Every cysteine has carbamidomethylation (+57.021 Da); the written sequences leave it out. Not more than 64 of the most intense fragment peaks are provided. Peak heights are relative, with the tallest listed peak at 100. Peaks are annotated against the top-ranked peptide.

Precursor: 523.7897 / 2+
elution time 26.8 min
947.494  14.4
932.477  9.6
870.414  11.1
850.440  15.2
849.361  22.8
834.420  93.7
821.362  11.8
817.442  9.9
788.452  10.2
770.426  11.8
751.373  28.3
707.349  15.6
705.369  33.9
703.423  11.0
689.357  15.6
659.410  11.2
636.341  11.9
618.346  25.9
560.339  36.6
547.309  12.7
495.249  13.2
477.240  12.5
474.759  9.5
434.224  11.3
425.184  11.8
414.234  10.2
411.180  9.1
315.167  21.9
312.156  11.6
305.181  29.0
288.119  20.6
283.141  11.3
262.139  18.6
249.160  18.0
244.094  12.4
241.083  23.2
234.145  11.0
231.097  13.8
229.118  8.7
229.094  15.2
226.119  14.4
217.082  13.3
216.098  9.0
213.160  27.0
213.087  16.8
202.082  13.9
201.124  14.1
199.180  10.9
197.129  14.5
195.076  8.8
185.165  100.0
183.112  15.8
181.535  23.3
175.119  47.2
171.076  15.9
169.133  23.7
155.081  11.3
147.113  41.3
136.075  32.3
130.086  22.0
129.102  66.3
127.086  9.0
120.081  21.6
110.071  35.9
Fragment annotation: 129.10 [y1-H2O+]; 130.09 [y1-NH3+]; 147.11 [y1+]; 185.17 [a2+]; 213.16 [b2+]; 234.15 [y2+]; 288.12 [internal SEA]; 305.18 [y3+]; 434.22 [y4+]; 547.31 [y5+]; 618.35 [y6+]; 834.42 [y8+]
First choice: VLSEALEASK
Reliability: firm
Other possibilities: -
Mods: none | Theoretical neutral mass: 1045.5655 Da | Precursor error: -0.7 ppm | Source protein: Coiled-coil domain-containing protein 88B (Ccdc88b, Q4QRL3) | Residues: 363-372 | Taxon: Mus musculus | Observed mass: 1045.565 Da

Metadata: The sample analysed here came from Mus musculus. Experimental condition: material: liver extracellular matrix scaffold; genotype: wild type (Mfap2+/+ littermate); treatment: carbon tetrachloride (CCl4) injection; time: 8 weeks of CCl4; extract: decellularized insoluble matrix, in-solution digest. Proteins were proteolysed with trypsin. The peptide ions were fragmented by HCD; the mass spectrometer was LTQ Orbitrap Elite.